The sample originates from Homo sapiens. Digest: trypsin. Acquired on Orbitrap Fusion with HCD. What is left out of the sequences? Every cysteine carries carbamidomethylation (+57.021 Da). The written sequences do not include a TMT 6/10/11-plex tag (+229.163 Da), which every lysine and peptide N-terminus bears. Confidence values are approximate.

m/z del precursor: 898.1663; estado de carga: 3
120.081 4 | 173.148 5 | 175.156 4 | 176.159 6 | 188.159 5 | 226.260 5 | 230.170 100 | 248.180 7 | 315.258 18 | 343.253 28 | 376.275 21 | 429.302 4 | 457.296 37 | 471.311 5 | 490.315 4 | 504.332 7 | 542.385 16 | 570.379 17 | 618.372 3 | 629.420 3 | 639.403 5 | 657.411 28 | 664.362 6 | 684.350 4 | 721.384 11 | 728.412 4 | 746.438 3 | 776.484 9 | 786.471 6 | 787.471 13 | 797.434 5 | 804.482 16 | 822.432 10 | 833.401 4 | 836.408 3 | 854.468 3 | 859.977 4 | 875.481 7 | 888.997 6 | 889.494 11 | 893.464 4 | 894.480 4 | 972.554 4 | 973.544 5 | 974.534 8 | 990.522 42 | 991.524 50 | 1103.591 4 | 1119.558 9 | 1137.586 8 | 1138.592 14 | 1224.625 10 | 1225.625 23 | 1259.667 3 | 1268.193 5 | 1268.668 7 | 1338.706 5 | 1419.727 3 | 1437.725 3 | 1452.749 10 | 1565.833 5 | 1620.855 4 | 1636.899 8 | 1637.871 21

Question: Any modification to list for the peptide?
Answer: None to report.

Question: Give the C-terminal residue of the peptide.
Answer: Lysine (K)

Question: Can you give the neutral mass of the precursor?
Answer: By the relation M = (m/z − 1.00728) × 3, M is 2691.477 Da.

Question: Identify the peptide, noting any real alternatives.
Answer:
1. LQQEFEDKLEVEQQNK - 0.99

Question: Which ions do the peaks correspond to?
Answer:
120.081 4 Imm-F | 173.148 5 ? | 175.156 4 ? | 176.159 6 ? | 188.159 5 ? | 226.260 5 ? | 230.170 100 tag ion | 248.180 7 ? | 315.258 18 a1 | 343.253 28 b1 | 376.275 21 y1 | 429.302 4 ? | 457.296 37 ? | 471.311 5 b2 | 490.315 4 y2 | 504.332 7 ? | 542.385 16 ? | 570.379 17 ? | 618.372 3 y3 | 629.420 3 ? | 639.403 5 ? | 657.411 28 ? | 664.362 6 ? | 684.350 4 ? | 721.384 11 ? | 728.412 4 b4 | 746.438 3 y4 | 776.484 9 ? | 786.471 6 ? | 787.471 13 y9^2 | 797.434 5 ? | 804.482 16 ? | 822.432 10 ? | 833.401 4 ? | 836.408 3 ? | 854.468 3 ? | 859.977 4 b10^2 | 875.481 7 b5 | 888.997 6 ? | 889.494 11 ? | 893.464 4 ? | 894.480 4 ? | 972.554 4 ? | 973.544 5 ? | 974.534 8 y6 | 990.522 42 ? | 991.524 50 ? | 1103.591 4 y7 | 1119.558 9 b7 | 1137.586 8 ? | 1138.592 14 ? | 1224.625 10 ? | 1225.625 23 ? | 1259.667 3 ? | 1268.193 5 ? | 1268.668 7 ? | 1338.706 5 ? | 1419.727 3 ? | 1437.725 3 ? | 1452.749 10 ? | 1565.833 5 ? | 1620.855 4 ? | 1636.899 8 ? | 1637.871 21 ?

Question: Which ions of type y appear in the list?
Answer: y1, y2, y3, y4, y6, y7 and y9.

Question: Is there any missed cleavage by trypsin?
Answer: Yes, 1; the enzyme did not cut after K8.

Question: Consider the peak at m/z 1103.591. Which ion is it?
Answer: Ion: y7. m/z: 1103.591. Corresponds to the last 7 residues (EVEQQNK), charge 1+.

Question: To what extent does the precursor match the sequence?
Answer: The calculated value is m/z 898.1635, and the resulting error is +3.1 ppm.